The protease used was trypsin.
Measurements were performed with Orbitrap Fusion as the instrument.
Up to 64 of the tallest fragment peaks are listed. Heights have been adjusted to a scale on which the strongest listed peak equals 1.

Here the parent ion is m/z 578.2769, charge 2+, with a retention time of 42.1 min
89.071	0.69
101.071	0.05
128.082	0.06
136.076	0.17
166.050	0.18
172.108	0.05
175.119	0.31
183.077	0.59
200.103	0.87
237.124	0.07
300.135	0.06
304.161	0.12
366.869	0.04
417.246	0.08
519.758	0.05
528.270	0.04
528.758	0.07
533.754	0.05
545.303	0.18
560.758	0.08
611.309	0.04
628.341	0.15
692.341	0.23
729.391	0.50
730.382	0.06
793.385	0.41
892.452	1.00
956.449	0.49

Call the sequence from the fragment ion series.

For precursor m/z 578.2769 and charge 2+: neutral mass 1154.539 Da.

y-ion ladder, read starting at the C-terminus, from H2O plus a proton (19.018):
y1 175.119: +156.101 = R
y2 304.161: +129.042 = E
y3 417.246: +113.085 = L/I
y4 545.303: +128.057 = Q
y5 692.341: +147.038 = M(+15.99)
y6 793.385: +101.044 = T
y7 956.449: +163.064 = Y
MH+ - last y ion: 199.10 = a gap that fits A + Q (order open)

Combined: [199.10 Da]YTM(+15.99)QLER. These steps give only the mass of each gap. Mass does not tell L from I, so L stands for either.

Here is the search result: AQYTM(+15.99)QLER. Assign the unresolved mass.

199.10 = AQ (calculated 199.096)
Its calculated mass is 1154.539 Da, and the precursor gives 1154.539.

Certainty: confident, 99%
Peaks accounted for:
  101.071 immonium Q
  136.076 immonium Y
  172.108 a2
  175.119 y1
  183.077 b2-NH3
  200.103 b2
  304.161 y2
  417.246 y3
  528.270 y4-NH3
  533.754 y8-H2O 2+
  545.303 y4
  628.341 y5-CH4SO
  692.341 y5
  729.391 y6-CH4SO
  793.385 y6
  892.452 y7-CH4SO
  956.449 y7